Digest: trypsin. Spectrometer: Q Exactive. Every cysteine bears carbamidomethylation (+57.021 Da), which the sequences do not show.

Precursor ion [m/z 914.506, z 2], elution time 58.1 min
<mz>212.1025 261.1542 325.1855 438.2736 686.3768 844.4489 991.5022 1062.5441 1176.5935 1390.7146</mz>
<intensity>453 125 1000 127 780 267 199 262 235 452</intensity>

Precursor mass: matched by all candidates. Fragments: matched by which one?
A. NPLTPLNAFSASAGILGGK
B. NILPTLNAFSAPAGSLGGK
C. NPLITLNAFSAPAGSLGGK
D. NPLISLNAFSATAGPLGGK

Chosen: C (NPLITLNAFSAPAGSLGGK). Match counts for b and y ions: 3 for A, 8 for B, 10 for C and 5 for D.

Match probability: 99%
Peak labels:
y3	261.1542
y8	686.3768
y10	844.4489
y11	991.5022
y12	1062.5441
y13	1176.5935
y15	1390.7146
b2	212.1025
b3	325.1855
b4	438.2736